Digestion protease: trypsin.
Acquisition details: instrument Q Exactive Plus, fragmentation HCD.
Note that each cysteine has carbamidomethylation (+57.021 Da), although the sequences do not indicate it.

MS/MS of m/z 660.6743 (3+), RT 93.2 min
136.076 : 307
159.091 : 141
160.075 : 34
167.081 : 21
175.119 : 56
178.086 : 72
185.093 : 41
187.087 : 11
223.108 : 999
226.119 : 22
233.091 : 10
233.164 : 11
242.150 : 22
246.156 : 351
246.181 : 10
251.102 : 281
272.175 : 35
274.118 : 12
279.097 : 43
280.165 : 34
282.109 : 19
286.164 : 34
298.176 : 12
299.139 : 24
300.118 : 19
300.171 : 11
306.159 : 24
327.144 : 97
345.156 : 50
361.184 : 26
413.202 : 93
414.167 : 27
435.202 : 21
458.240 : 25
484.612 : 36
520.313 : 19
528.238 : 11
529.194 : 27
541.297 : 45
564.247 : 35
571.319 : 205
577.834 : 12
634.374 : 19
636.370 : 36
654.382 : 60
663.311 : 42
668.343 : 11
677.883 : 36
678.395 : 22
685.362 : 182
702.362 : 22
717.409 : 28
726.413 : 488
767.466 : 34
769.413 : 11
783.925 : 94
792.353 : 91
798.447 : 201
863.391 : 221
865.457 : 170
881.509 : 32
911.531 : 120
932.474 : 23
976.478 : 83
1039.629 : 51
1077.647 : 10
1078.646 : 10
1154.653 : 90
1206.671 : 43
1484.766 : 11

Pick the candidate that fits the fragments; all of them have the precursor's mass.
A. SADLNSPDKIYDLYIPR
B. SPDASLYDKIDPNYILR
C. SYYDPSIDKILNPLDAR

C, which is SYYDPSIDKILNPLDAR. Tally of matched b and y ions: 2 for A, 4 for B and 20 for C.

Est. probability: 99%
Peak labels:
- immonium Y, 136.076
- int(PS-H2O), 167.081
- y1, 175.119
- int(PS), 185.093
- a2, 223.108
- b2-H2O, 233.091
- y2, 246.156
- b2, 251.102
- int(YD), 279.097
- int(PSI-H2O), 280.165
- int(DPS-H2O), 282.109
- y5++, 286.164
- int(PSI), 298.176
- int(DPS), 300.118
- y3, 361.184
- int(DPSI), 413.202
- b3, 414.167
- y9++, 520.313
- b4, 529.194
- int(PSIDK), 541.297
- y5, 571.319
- y10++, 577.834
- y11++, 634.374
- int(PSIDKI), 654.382
- y6-NH3, 668.343
- y12++, 677.883
- y6, 685.362
- y13-H2O++, 717.409
- y13++, 726.413
- y14++, 783.925
- y7, 798.447
- y15++, 865.457
- y8, 911.531
- y9, 1039.629
- y10, 1154.653